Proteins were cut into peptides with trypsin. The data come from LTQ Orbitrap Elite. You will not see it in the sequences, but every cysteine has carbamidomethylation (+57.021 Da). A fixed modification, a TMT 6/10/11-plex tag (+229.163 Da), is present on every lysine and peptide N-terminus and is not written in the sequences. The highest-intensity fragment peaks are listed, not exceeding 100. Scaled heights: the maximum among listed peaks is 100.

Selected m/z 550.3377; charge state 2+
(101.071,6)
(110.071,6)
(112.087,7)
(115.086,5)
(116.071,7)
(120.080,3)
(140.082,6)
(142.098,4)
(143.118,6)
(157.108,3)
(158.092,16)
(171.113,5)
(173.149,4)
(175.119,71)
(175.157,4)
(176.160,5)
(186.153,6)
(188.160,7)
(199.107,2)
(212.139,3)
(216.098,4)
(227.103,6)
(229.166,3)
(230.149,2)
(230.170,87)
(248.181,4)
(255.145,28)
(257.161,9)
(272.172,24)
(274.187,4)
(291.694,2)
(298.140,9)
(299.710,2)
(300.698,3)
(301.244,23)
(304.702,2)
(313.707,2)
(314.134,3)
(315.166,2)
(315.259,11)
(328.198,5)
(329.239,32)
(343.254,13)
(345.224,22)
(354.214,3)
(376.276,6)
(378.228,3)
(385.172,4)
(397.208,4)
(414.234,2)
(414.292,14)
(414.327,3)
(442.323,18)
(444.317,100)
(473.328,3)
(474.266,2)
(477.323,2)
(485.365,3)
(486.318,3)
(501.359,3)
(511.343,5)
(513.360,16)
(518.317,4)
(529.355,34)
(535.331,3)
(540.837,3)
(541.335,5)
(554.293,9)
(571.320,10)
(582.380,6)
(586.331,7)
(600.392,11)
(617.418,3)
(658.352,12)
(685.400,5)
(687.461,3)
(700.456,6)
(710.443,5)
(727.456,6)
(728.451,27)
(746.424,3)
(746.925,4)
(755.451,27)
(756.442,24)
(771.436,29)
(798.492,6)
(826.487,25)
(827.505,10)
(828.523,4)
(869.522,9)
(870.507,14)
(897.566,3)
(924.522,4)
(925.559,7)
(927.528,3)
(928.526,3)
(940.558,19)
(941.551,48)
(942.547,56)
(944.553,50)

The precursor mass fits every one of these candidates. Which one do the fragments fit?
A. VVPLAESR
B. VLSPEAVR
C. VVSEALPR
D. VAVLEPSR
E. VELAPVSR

(B)
How many b and y ions does each candidate match? 4 for A, 13 for B, 5 for C, 4 for D and 4 for E.

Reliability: very high, 99%
Marked peaks:
Imm-R-NH3	112.09
y1-H2O	157.11
y1-NH3	158.09
y1	175.12
whole tag	230.17
y2-NH3	257.16
y2	274.19
int. PEA	298.14
a1	301.24
int. SPE	314.13
y3-NH3	328.20
b1	329.24
y3	345.22
int. SPEA	385.17
int. PEAV	397.21
a2	414.33
b2	442.32
y4	474.27
a3	501.36
b3-H2O	511.34
b3	529.36
precursor-H2O^2	541.34
y5-NH3	554.29
y5	571.32
y6	658.35
a5	727.46
b5	755.45
y7	771.44
a6	798.49
b6	826.49
a7	897.57
b7	925.56